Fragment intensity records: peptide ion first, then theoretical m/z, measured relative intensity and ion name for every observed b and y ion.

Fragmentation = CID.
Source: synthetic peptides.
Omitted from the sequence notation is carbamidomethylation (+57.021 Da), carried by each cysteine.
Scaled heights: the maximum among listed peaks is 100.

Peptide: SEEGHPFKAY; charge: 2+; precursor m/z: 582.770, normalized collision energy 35
182.081   10 (y1); 217.082   16 (b2); 253.118   18 (y2); 346.124   4 (b3); 381.213   15 (y3); 403.146   2 (b4); 410.211   4 (y7^2); 456.714   14 (b8^2); 474.732   22 (y8^2); 492.233   100 (b9^2)
528.282   5 (y4); 539.254   2 (y9^2); 540.205   68 (b5); 625.334   81 (y5); 637.258   3 (b6); 762.393   6 (y6); 784.326   16 (b7); 819.415   15 (y7); 912.421   37 (b8); 948.457   12 (y8)
983.458   5 (b9)

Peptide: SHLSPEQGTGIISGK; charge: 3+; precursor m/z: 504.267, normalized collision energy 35
204.134   8 (y2); 225.098   39 (b2); 261.637   8 (b5^2); 291.166   39 (y3); 326.158   55 (b6^2); 338.182   39 (b3); 366.716   11 (y8^2); 390.188   100 (b7^2); 404.250   45 (y4); 418.698   34 (b8^2)
425.214   53 (b4); 430.745   47 (y9^2); 469.222   74 (b9^2); 495.267   18 (y10^2); 497.733   3 (b10^2); 517.334   21 (y5); 522.267   11 (b5); 543.793   8 (y11^2); 554.275   37 (b11^2); 574.356   66 (y6)
610.817   39 (b12^2); 651.310   84 (b6); 654.333   26 (b13^2); 675.404   16 (y7); 682.844   3 (b14^2); 732.425   66 (y8); 779.368   24 (b7); 836.390   5 (b8); 860.484   8 (y9)

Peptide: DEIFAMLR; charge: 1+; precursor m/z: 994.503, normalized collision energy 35
358.161   4 (b3); 419.243   1 (y3); 490.281   2 (y4); 576.266   5 (b5); 637.349   4 (y5); 707.307   7 (b6); 750.433   48 (y6); 820.391   1 (b7); 879.476   100 (y7)

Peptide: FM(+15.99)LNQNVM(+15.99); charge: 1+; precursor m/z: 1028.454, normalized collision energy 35
379.165   2 (y3); 408.195   2 (b3); 507.223   8 (y4); 522.238   5 (b4); 621.266   12 (y5); 650.297   19 (b5); 734.350   17 (y6); 764.340   24 (b6); 863.408   100 (b7)

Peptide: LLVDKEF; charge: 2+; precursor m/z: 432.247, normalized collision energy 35
166.086   2 (y1); 227.175   42 (b2); 319.163   2 (y5^2); 326.244   4 (b3); 375.705   3 (y6^2); 423.224   4 (y3); 538.251   14 (y4); 637.319   100 (y5); 698.408   4 (b6); 750.403   4 (y6)

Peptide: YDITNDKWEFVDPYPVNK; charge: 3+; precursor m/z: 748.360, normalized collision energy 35
261.156   4 (y2); 279.098   6 (b2); 310.674   2 (y5^2); 359.200   22 (y6^2); 360.224   2 (y3); 392.182   3 (b3); 416.714   11 (y7^2); 457.277   21 (y4); 466.248   2 (y8^2); 493.229   4 (b4)
518.740   1 (b8^2); 539.782   6 (y9^2); 583.262   7 (b9^2); 604.303   2 (y10^2); 607.272   3 (b5); 620.340   6 (y5); 656.796   18 (b10^2); 697.343   5 (y11^2); 706.330   40 (b11^2); 717.393   100 (y6)
722.299   8 (b6); 761.390   2 (y12^2); 763.844   50 (b12^2); 812.370   3 (b13^2); 818.904   4 (y13^2); 832.420   81 (y7); 850.394   4 (b7); 875.925   13 (y14^2); 893.902   13 (b14^2); 926.449   31 (y15^2)
931.488   17 (y8); 942.428   2 (b15^2); 982.991   29 (y16^2); 991.962   9 (b16^2); 1036.473   5 (b8); 1040.505   4 (y17^2); 1048.984   9 (b17^2); 1078.557   8 (y9); 1165.516   13 (b9); 1312.584   8 (b10)
1411.653   6 (b11); 1526.680   7 (b12)

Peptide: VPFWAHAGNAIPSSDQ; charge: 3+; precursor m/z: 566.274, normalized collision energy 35
262.103   3 (y2); 349.135   2 (y3); 436.167   3 (y4); 490.741   3 (b9^2); 526.259   16 (b10^2); 530.276   5 (b4); 533.220   63 (y5); 548.755   41 (y11^2); 582.801   100 (b11^2); 584.273   25 (y12^2)
631.327   4 (b12^2); 646.304   2 (y6); 674.844   11 (b13^2); 677.313   2 (y13^2); 717.341   2 (y7); 718.359   12 (b14^2); 750.847   2 (y14^2); 775.873   100 (b15^2); 799.373   2 (y15^2); 888.406   1 (y9)
1051.511   1 (b10); 1164.595   4 (b11)

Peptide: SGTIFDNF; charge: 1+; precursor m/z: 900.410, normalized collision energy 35
359.193   3 (b4); 506.261   7 (b5); 542.225   17 (y4); 621.288   24 (b6); 655.309   6 (y5); 735.331   100 (b7); 756.356   3 (y6)

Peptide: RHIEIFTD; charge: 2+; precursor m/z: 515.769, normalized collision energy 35
235.092   48 (y2); 268.651   1 (b4^2); 294.167   6 (b2); 325.193   11 (b5^2); 382.161   41 (y3); 398.727   32 (b6^2); 407.251   18 (b3); 449.251   90 (b7^2); 495.245   7 (y4); 536.294   31 (b4)
624.288   9 (y5); 649.378   100 (b5); 737.372   3 (y6); 796.446   90 (b6); 897.494   4 (b7)

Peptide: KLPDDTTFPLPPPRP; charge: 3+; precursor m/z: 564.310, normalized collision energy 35
227.637   1 (b4^2); 233.642   6 (y4^2); 242.186   3 (b2); 272.172   6 (y2); 282.169   100 (y5^2); 335.674   1 (b6^2); 338.711   2 (y6^2); 339.239   9 (b3); 369.224   16 (y3); 386.198   2 (b7^2)
387.237   45 (y7^2); 454.266   3 (b4); 459.732   13 (b8^2); 460.771   9 (y8^2); 466.277   61 (y4); 508.258   64 (b9^2); 511.295   10 (y9^2); 569.293   1 (b5); 613.327   13 (b11^2); 619.332   2 (y11^2)
661.853   2 (b12^2); 670.341   3 (b6); 676.414   10 (y6); 710.380   3 (b13^2); 725.372   7 (y13^2); 771.388   10 (b7); 773.467   20 (y7); 781.914   7 (y14^2); 788.430   18 (b14^2); 918.457   43 (b8)
920.535   4 (y8); 1015.509   4 (b9); 1128.594   23 (b10)

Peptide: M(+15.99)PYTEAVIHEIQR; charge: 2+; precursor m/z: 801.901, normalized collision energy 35
245.095   2 (b2); 303.178   9 (y2); 398.227   2 (y6^2); 408.159   13 (b3); 416.262   19 (y3); 447.761   2 (y7^2); 483.280   6 (y8^2); 509.206   9 (b4); 529.752   6 (b9^2); 545.304   45 (y4)
547.801   6 (y9^2); 598.325   11 (y10^2); 638.249   11 (b5); 679.857   100 (y11^2); 682.363   94 (y5); 709.286   23 (b6); 714.845   2 (b12^2); 728.383   23 (y12^2); 795.447   72 (y6); 808.355   9 (b7)
894.516   51 (y7); 921.439   17 (b8); 965.553   60 (y8); 1058.498   15 (b9); 1094.595   38 (y9); 1187.540   19 (b10); 1195.643   62 (y10); 1300.624   9 (b11); 1358.706   15 (y11); 1428.683   9 (b12)
1455.759   9 (y12)

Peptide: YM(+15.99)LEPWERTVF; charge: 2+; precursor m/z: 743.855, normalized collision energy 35
311.106   7 (b2); 424.190   5 (b3); 522.303   4 (y4); 553.233   16 (b4); 561.258   3 (b8^2); 588.806   2 (y9^2); 611.782   10 (b9^2); 651.346   2 (y5); 661.316   100 (b10^2); 836.365   1 (b6)
837.425   2 (y6); 934.478   35 (y7); 965.407   2 (b7); 1063.521   5 (y8); 1121.508   2 (b8); 1176.605   8 (y9); 1222.556   2 (b9); 1321.625   4 (b10)

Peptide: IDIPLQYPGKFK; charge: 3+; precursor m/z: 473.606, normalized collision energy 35
229.118   17 (b2); 288.679   3 (y5^2); 342.202   10 (b3); 370.211   2 (y6^2); 490.782   7 (y8^2); 539.308   100 (y9^2); 576.350   9 (y5); 595.850   61 (y10^2); 653.364   73 (y11^2); 680.398   5 (b6)
739.414   3 (y6)